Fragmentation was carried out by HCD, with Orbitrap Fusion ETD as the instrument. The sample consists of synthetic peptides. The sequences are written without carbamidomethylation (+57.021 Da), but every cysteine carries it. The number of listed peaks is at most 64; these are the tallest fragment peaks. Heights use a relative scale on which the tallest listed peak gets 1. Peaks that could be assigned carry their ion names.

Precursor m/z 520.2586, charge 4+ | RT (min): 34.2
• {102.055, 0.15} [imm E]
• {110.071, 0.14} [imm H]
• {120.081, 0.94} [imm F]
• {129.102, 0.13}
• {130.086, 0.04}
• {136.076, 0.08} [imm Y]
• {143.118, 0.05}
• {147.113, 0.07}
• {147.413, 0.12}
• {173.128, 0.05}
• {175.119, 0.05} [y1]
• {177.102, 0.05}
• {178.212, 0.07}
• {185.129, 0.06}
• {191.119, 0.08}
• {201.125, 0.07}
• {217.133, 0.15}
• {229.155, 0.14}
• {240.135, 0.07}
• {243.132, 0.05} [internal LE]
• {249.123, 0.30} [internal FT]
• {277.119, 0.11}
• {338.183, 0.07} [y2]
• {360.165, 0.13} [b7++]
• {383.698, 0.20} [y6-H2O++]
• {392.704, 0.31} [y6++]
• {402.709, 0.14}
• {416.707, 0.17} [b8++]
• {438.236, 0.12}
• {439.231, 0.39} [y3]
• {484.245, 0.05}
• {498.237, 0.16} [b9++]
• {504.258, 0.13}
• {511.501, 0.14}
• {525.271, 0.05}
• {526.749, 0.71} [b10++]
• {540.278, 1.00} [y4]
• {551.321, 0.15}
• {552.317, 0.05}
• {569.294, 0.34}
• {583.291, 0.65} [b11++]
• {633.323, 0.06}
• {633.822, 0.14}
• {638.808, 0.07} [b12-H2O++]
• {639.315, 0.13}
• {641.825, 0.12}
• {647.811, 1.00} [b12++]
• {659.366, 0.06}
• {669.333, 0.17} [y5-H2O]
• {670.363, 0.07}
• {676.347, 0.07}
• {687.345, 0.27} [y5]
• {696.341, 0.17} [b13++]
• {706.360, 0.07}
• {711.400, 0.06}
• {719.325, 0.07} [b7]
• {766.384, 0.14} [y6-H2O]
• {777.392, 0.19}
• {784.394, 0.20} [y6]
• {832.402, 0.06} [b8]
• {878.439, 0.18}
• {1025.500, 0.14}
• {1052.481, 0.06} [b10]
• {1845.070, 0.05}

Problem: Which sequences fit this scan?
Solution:
1) GTSHQAHLYGLEPFTTYR, 99%

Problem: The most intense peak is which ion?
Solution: The ion observed at m/z 540.278 is y4. It represents the last 4 residues (TTYR), charge 1+.

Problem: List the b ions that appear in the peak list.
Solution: b7, b8, b9, b10, b11, b12 and b13.